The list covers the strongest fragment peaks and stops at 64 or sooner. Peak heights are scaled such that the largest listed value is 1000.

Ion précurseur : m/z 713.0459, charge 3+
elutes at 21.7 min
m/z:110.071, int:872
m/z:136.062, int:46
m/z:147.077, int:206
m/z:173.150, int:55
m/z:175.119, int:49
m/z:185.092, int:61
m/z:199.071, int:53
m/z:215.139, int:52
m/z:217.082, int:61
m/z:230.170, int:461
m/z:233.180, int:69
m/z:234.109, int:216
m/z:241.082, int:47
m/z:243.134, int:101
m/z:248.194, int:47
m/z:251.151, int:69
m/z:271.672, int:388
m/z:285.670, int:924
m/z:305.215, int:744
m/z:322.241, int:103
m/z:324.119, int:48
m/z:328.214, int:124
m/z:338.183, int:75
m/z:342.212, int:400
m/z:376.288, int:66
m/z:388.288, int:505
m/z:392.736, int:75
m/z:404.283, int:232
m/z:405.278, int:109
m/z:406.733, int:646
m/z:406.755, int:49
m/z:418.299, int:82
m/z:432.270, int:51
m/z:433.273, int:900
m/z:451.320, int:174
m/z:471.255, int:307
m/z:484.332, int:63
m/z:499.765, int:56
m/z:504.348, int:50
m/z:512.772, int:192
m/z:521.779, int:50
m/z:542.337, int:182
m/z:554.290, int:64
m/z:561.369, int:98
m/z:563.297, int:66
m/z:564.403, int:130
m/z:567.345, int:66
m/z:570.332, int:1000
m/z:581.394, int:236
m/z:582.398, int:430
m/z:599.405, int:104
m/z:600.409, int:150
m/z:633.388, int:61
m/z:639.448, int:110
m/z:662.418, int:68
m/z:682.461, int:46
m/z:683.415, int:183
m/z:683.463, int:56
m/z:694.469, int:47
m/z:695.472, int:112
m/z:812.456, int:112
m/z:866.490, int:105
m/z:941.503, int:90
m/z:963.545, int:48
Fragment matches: 147.08 -> y1 | 234.11 -> y2 | 866.49 -> y5 | 433.27 -> b1 | 570.33 -> b2 | 285.67 -> b2^2+ | 683.42 -> b3 | 342.21 -> b3^2+ | 812.46 -> b4 | 406.73 -> b4^2+ | 941.50 -> b5 | 471.26 -> b5^2+ | 521.78 -> b6^2+ | 217.08 -> y2-17 | 512.77 -> b6-18^2+ | 563.30 -> b7-18^2+ | 405.28 -> a1 | 542.34 -> a2 | 215.14 -> int. LE-28 | 243.13 -> int. LE | 251.15 -> int. HL | 504.35 -> int. K(tmtpro)A | 561.37 -> int. QK(tmtpro) | 633.39 -> int. K(tmtpro)AE | 662.42 -> int. TQK(tmtpro) | 110.07 -> Imm-H | 305.22 -> tag ion
Candidate: (tmtpro)-QHLEETTQK(tmtpro)AESQ
Assignment confidence: 99%
Next best: n/a
Modifications: a TMTpro tag on the N-terminus and a TMTpro tag on K9
Elemental formula: C78[13C]14H151N21[15N]4O32
Cleavages seen: 9 of 12
Protein match: Nucleoprotein TPR (TPR, P12270)
Measured neutral mass: 2136.116 Da
Termini: one end was not made by the enzyme
Order taken from the database: T7-Q8, K9-E11

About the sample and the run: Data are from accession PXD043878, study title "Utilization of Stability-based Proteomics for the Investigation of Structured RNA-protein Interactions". The sample was taken from Homo sapiens. Digestion protease: trypsin. Run on Orbitrap Exploris 480, fragmented with HCD.